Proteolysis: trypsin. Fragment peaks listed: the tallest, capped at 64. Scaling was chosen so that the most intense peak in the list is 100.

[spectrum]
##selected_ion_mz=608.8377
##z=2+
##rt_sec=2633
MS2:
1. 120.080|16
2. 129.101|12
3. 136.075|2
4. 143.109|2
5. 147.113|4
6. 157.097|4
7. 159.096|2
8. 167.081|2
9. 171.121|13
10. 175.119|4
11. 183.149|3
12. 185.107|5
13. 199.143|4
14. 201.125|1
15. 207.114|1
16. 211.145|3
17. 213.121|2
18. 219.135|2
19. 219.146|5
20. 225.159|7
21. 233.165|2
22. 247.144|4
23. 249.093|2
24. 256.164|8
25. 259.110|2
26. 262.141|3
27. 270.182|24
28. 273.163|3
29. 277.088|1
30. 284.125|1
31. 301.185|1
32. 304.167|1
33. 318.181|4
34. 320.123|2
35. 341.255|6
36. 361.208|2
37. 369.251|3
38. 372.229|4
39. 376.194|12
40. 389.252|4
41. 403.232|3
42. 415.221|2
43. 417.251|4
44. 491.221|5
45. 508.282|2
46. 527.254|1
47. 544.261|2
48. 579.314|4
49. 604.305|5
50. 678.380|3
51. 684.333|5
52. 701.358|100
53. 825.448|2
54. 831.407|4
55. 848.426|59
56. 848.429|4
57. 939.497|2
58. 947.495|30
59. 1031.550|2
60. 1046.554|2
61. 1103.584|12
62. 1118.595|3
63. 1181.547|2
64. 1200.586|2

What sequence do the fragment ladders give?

The 2+ precursor at m/z 608.8377 corresponds to a neutral mass of 1215.661 Da.

In the y series, reading runs from the C-terminus and begins at water plus a proton (19.018):
y1 175.119: +156.101 = R
y3 376.194: +201.075 = a mass that would fit N + S
y4 491.221: +115.027 = D
y5 604.305: +113.084 = L/I
y6 701.358: +97.053 = P
y7 848.426: +147.068 = F
y8 947.495: +99.069 = V
y9 1046.554: +99.059 = V
y10 1103.584: +57.030 = G
Step from the last y ion to MH+: 113.08 = L/I

b series, reading in from the N-terminus, initial value a proton (1.007):
b 270.182: +269.175 = a mass that would fit L/I + R
b 369.251: +99.069 = V

These steps get as far as LGVVFPLD(201.075 Da)R, leaving the gaps open. L = Leu or Ile.

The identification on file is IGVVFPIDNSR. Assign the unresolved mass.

201.075 = NS (calculated 201.075)
Peptide mass: 1215.661 Da (calculated).

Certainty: confident, 99%
Annotation:
120.080,imm F
129.101,internal-GV-CO
157.097,internal-GV
175.119,y1
183.149,internal-PI-CO
199.143,internal-VV
211.145,internal-PI
247.144,internal-VF
256.164,internal-GVV
270.182,b3
341.255,a4
369.251,b4
376.194,y3
403.232,internal-GVVF
491.221,y4
604.305,y5
684.333,y6-NH3
701.358,y6
831.407,y7-NH3
848.426,y7
947.495,y8
1046.554,y9
1103.584,y10